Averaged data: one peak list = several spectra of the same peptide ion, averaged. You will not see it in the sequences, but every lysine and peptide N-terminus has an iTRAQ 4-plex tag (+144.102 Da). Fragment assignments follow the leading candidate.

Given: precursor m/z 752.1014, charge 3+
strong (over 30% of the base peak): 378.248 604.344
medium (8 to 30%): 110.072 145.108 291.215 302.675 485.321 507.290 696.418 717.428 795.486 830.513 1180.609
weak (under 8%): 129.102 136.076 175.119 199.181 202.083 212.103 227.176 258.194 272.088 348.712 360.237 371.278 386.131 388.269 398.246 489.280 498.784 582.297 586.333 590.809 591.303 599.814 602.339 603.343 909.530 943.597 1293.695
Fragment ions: y1+ at 291.215 | y2+ at 378.248 | y3+ at 507.290 | y4+ at 604.344 | y4++ at 302.675 | y5+ at 717.428 | y6+ at 830.513 | y7+ at 943.597 | b1+ at 258.194 | b2+ at 371.278 | b3+ at 485.321 | b5+ at 696.418 | b6+ at 795.486 | b7+ at 909.530 | y2-H2O+ at 360.237 | y3-H2O+ at 489.280 | y4-H2O+ at 586.333 | b10-H2O+ at 1180.609 | b11-H2O+ at 1293.695 | LI-CO internal at 199.181 | NS internal at 202.083 | NP internal at 212.103 | LI internal at 227.176 | tag ion at 145.108
Call: LINPNVNSDSLIIIPESK
P(correct): 99%
PTMs: only the fixed ones
Calculated monoisotopic mass: 2253.2824 Da
Matched intensity: 81%
Bond coverage: 13 of 17
Order taken from the database: P4-N5, S8-L11

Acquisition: Sample: Plasmodium falciparum. Fragmentation: HCD.